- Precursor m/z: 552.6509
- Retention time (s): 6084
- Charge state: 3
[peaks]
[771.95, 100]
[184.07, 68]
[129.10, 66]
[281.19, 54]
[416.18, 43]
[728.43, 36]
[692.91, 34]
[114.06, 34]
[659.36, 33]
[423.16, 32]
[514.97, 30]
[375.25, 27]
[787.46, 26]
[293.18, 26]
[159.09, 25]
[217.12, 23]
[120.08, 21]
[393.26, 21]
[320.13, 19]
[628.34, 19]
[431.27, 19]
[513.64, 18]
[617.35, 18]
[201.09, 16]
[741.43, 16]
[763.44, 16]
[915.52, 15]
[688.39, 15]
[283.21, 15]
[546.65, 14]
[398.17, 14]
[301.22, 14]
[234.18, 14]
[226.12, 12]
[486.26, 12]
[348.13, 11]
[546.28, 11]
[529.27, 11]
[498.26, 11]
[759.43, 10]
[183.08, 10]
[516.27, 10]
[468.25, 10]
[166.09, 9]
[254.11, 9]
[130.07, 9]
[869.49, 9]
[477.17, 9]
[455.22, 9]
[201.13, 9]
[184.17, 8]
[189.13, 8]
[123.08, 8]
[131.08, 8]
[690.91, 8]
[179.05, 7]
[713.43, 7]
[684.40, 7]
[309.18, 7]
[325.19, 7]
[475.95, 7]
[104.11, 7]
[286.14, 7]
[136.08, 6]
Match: (+42.01)-ASATRVIQKLRNWA
Estimated confidence: 99%
Formula: C73H122N24O20; Monoisotopic mass: 1654.9267 Da; Error: +2.5 ppm; Backbone bonds with an ion: 10 of 13; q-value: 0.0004; Protein's organism: Mus musculus; Observed mass: 1654.931 Da
Explained peaks: {"y(4)": 546.28, "y(5) +L": 659.36, "y(6) +K": 787.46, "y(7) +Q": 915.52, "y(11)^2": 692.91, "y(12)^2 +A": 728.43, "y(13)^2 +S": 771.95, "y(13)^3": 514.97, "b(1) +(+42.01)-A": 114.06, "b(2) +S": 201.09, "b(5) +ATR": 529.27, "b(6) +V": 628.34, "b(7) +I": 741.43, "b(8) +Q": 869.49, "b(12)^2": 690.91, "y(11)-NH3^2": 684.40, "y(13)-NH3^2": 763.44, "b(2)-H2O": 183.08, "b(3)-H2O": 254.11, "a(7)": 713.43, "precursor-H2O^3": 546.65, "W immonium": 159.09}

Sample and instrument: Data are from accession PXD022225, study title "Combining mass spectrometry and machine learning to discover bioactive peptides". Organism of origin: Mus musculus. Was there a digestion step? No, the peptides were measured without protease treatment. Fragmentation method: HCD.